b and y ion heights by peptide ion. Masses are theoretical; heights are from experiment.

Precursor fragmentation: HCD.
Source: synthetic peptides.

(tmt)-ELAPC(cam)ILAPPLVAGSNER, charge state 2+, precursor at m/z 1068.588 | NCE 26
175.1190	6.0 y1
304.1616	1.0 y2
359.2128	14.0 b1
472.2969	24.0 b2
543.3340	100.0 b3
562.2579	3.0 y5
633.2951	6.0 y6
640.3867	2.0 b4
732.3635	3.0 y7
797.4245	3.0 y15^2+
800.4174	4.0 b5
913.5015	13.0 b6
942.5003	4.0 y9
1026.5856	19.0 b7
1039.5531	56.0 y10
1097.6227	47.0 b8
1110.5902	18.0 y11
1223.6743	9.0 y12
1336.7583	2.0 y13
1574.9177	1.0 b13
1593.8418	22.0 y15
1664.8789	2.0 y16

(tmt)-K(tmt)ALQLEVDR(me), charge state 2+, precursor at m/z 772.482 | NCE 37
189.1346	100.0 y1
304.1616	6.0 y2
403.2299	17.0 y3
450.3076	14.0 b4^2+
506.8496	14.0 b5^2+
532.2725	4.0 y4
571.3709	46.0 b6^2+
587.4281	21.0 b1
620.9051	17.0 b7^2+
645.3566	5.0 y5
658.4652	12.0 b2
678.4186	39.0 b8^2+
771.5493	9.0 b3
886.4993	5.0 y7
899.6078	14.0 b4
957.5364	16.0 y8
1012.6919	5.0 b5
1141.7345	16.0 b6
1240.8030	5.0 b7
1355.8298	32.0 b8

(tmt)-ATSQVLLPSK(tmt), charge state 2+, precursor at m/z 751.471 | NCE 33
301.2073	16.0 b1
376.2757	12.0 y1
402.2550	11.0 b2
463.3078	3.0 y2
489.2870	8.0 b3
560.3605	100.0 y3
617.3456	22.0 b4
673.4446	24.0 y4
716.4140	31.0 b5
786.5287	20.0 y5
829.4981	38.0 b6
885.5970	7.0 y6
942.5822	36.0 b7
1013.6556	2.0 y7
1100.6876	4.0 y8
1126.6670	1.0 b9
1201.7354	4.0 y9

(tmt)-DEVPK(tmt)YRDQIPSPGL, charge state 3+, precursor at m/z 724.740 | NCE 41
132.1019	5.0 y1
189.1234	9.0 y2
286.1761	100.0 y3
345.1971	31.0 b1
373.2082	9.0 y4
470.2609	3.0 y5
474.2397	57.0 b2
514.3130	14.0 b5^2+
573.3082	25.0 b3
595.8447	7.0 b6^2+
670.3609	1.0 b4
673.8953	4.0 b7^2+
731.4088	41.0 b8^2+
795.4380	21.0 b9^2+
800.4564	2.0 y12^2+
851.9800	6.0 b10^2+
900.5065	3.0 b11^2+
944.0225	4.0 b12^2+

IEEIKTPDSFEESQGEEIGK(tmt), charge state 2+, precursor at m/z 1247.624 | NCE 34
376.2757	46.0 y1
433.2972	100.0 y2
546.3813	48.0 y3
675.4238	37.0 y4
804.4664	11.0 y5
861.4879	43.0 y6
890.9255	7.0 y14^2+
989.5465	13.0 y7
1076.5785	36.0 y8
1160.5834	8.0 b10
1205.6211	22.0 y9
1289.6260	13.0 b11
1334.6637	14.0 y10
1418.6686	13.0 b12
1481.7322	9.0 y11
1505.7006	4.0 b13
1568.7642	43.0 y12
1633.7592	6.0 b14
1683.7911	4.0 y13
1780.8439	76.0 y14
1819.8232	4.0 b16
1948.8658	4.0 b17

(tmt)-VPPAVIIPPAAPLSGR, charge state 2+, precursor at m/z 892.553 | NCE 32
175.1190	2.0 y1
329.2386	85.0 b1
426.2914	5.0 b2
433.2481	3.0 y9^2+
529.3093	3.0 y5
594.3813	3.0 b4
600.3464	1.0 y6
693.4497	5.0 b5
728.4377	100.0 y15^2+
768.4363	5.0 y8
806.5338	7.0 b6
865.4890	73.0 y9
919.6178	11.0 b7
978.5731	16.0 y10
1091.6571	13.0 y11
1190.7256	6.0 y12
1255.7976	1.0 b11
1261.7627	4.0 y13
1358.8154	10.0 y14
1455.8682	71.0 y15

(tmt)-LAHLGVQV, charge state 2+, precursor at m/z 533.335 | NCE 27
246.1448	21.0 y2
332.7208	6.0 b4^2+
343.2543	2.0 b1
345.2133	3.0 y3
361.2315	43.0 b5^2+
402.2347	2.0 y4
410.7657	44.0 b6^2+
414.2914	6.0 b2
474.7950	100.0 b7^2+
515.3188	5.0 y5
551.3503	25.0 b3
652.3777	1.0 y6
664.4344	13.0 b4
721.4558	11.0 b5
820.5242	26.0 b6

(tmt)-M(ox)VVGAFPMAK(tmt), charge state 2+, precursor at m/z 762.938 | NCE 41
376.2757	30.0 y1
377.2056	18.0 b1
447.3128	25.0 y2
476.2740	8.0 b2
575.3424	3.0 b3
578.3533	7.0 y3
632.3639	6.0 b4
675.4061	100.0 y4
703.4010	7.0 b5
822.4745	23.0 y5
850.4694	3.0 b6
893.5116	7.0 y6
950.5331	20.0 y7
1049.6016	10.0 y8
1148.6699	6.0 y9

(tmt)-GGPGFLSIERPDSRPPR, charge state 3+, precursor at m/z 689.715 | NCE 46
175.1190	100.0 y1
272.1717	53.0 y2
287.1917	35.0 b1
306.6824	19.0 y5^2+
344.2131	46.0 b2
369.2245	79.0 y3
412.7223	8.0 y7^2+
441.2659	6.0 b3
498.2874	98.0 b4
612.3576	21.0 y5
622.3535	7.0 b10^2+
645.3558	97.0 b5
655.3522	2.0 y11^2+
727.3846	7.0 y6
728.3933	15.0 b12^2+
758.4398	29.0 b6
771.9093	4.0 b13^2+
824.4373	5.0 y7
845.4719	28.0 b7
958.5559	4.0 b8
1087.5985	7.0 b9

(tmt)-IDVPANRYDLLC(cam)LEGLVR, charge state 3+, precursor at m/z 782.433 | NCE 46
175.1190	53.0 y1
274.1874	5.0 y2
343.2543	17.0 b1
444.2929	32.0 y4
458.2812	100.0 b2
498.2954	3.0 b7^2+
557.3496	40.0 b3
573.3355	3.0 y5
637.3406	23.0 b9^2+
654.4024	4.0 b4
686.4196	5.0 y6
693.8826	9.0 b10^2+
725.4395	8.0 b5
750.4246	9.0 b11^2+
830.4399	7.0 b12^2+
846.4502	11.0 y7
944.5091	8.0 y16^2+
959.5342	7.0 y8
1072.6183	15.0 y9
1187.6453	5.0 y10
1350.7086	3.0 y11

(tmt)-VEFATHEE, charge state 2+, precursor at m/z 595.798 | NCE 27
277.1030	6.0 y2
329.2386	2.0 b1
414.1619	21.0 y3
457.7503	55.0 b6^2+
515.2096	5.0 y4
522.2716	100.0 b7^2+
586.2467	1.0 y5
605.3496	4.0 b3
676.3867	15.0 b4
777.4344	43.0 b5
914.4933	9.0 b6